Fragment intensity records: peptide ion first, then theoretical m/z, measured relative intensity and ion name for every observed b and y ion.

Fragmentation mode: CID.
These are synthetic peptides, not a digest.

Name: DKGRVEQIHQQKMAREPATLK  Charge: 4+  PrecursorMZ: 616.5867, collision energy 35
463.76	5	b_8^2+
508.78	5	y_9^2+
513.28	36	y_13^3+
529.33	14	y_5
532.29	23	b_9^2+
550.98	9	y_14^3+
556.32	14	b_5
572.83	14	y_10^2+
593.66	9	y_15^3+
596.32	9	b_10^2+
602.66	14	b_15^3+
636.86	23	y_11^2+
645.67	27	b_16^3+
658.38	5	y_6
660.34	9	b_11^2+
669.70	14	y_17^3+
678.02	9	b_17^3+
685.36	14	b_6
700.89	41	y_12^2+
701.70	32	b_18^3+
721.73	23	y_18^3+
724.39	18	b_12^2+
735.38	73	b_19^3+
740.74	59	y_19^3+
769.42	50	y_13^2+
773.08	100	b_20^3+
813.42	9	b_7
825.43	5	b_14^2+
926.51	14	b_8
1063.56	5	b_9

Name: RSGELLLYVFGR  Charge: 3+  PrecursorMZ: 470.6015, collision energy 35
175.12	2	y_1
215.61	3	b_4^2+
232.14	13	y_2
239.64	5	y_4^2+
272.15	2	b_5^2+
301.16	2	b_3
321.17	38	y_5^2+
328.69	22	b_6^2+
377.72	41	y_6^2+
379.21	57	y_3
385.23	100	b_7^2+
430.20	6	b_4
434.26	14	y_7^2+
478.28	51	y_4
516.30	73	b_9^2+
543.29	14	b_5
555.32	5	y_9^2+
589.83	30	b_10^2+
618.34	6	b_11^2+
627.35	5	y_11^2+
641.34	68	y_5
656.37	48	b_6
754.42	8	y_6
769.46	33	b_7
932.52	6	b_8

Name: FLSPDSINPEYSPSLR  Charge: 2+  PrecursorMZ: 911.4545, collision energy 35
348.19	3	b_3
472.29	16	y_4
559.32	32	y_5
560.27	6	b_5
647.30	2	b_6
722.38	9	y_6
737.86	100	y_13^2+
760.39	10	b_7
781.38	75	y_14^2+
851.43	4	y_7
874.43	17	b_8
948.48	70	y_8
1062.52	60	y_9
1100.53	4	b_10
1175.61	7	y_10
1262.64	8	y_11
1263.59	18	b_11
1350.62	8	b_12
1377.66	2	y_12
1474.72	10	y_13
1561.75	6	y_14

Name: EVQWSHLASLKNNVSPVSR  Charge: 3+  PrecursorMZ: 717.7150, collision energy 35
229.12	5	b_2
229.64	2	y_4^2+
262.15	5	y_2
273.16	1	y_5^2+
322.69	2	y_6^2+
357.18	9	b_3
361.22	5	y_3
379.71	2	y_7^2+
384.18	2	b_6^2+
436.73	4	y_8^2+
440.72	4	b_7^2+
458.27	29	y_4
500.78	27	y_9^2+
519.75	2	b_9^2+
543.26	10	b_4
545.30	93	y_5
557.32	7	y_10^2+
576.30	4	b_10^2+
600.84	29	y_11^2+
630.29	16	b_5
636.36	99	y_12^2+
640.34	11	b_11^2+
644.37	37	y_6
692.90	29	y_13^2+
697.36	11	b_12^2+
754.39	13	b_13^2+
758.42	31	y_7
761.43	40	y_14^2+
767.35	5	b_6
803.92	13	b_14^2+
804.94	76	y_15^2+
847.44	4	b_15^2+
872.46	67	y_8
880.43	11	b_7
895.96	2	b_16^2+
897.98	100	y_16^2+
945.50	4	b_17^2+
951.47	16	b_8
962.01	66	y_17^2+
1000.55	10	y_9
1011.55	2	y_18^2+
1038.50	5	b_9
1151.58	7	b_10
1200.67	4	y_11
1279.68	4	b_11

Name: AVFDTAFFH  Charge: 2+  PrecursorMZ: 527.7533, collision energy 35
156.08	1	y_1
171.11	15	b_2
303.15	5	y_2
318.18	6	b_3
433.21	21	b_4
442.70	33	y_7^2+
450.21	17	y_3
492.23	2	y_8^2+
521.25	4	y_4
534.26	5	b_5
605.29	13	b_6
622.30	14	y_5
737.33	21	y_6
752.36	3	b_7
884.39	100	y_7
899.43	2	b_8

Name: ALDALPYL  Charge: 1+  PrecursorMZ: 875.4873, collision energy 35
295.17	3	y_2
300.16	13	b_3
371.19	29	b_4
392.22	100	y_3
484.28	83	b_5
505.30	11	y_4
576.34	1	y_5
581.33	6	b_6
691.37	3	y_6
744.39	31	b_7
804.45	1	y_7

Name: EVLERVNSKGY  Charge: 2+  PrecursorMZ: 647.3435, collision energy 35
182.08	1	y_1
229.12	8	b_2
239.10	10	y_2
314.18	1	b_5^2+
342.20	4	b_3
367.20	14	y_3
412.22	7	y_7^2+
420.73	2	b_7^2+
454.23	14	y_4
464.25	2	b_8^2+
471.24	3	b_4
476.75	4	y_8^2+
528.30	9	b_9^2+
533.29	39	y_9^2+
556.81	100	b_10^2+
568.27	24	y_5
582.82	30	y_10^2+
627.35	22	b_5
667.34	6	y_6
726.41	19	b_6
823.44	26	y_7
840.46	36	b_7
927.49	30	b_8
952.48	12	y_8
1055.58	21	b_9
1065.57	19	y_9
1112.61	8	b_10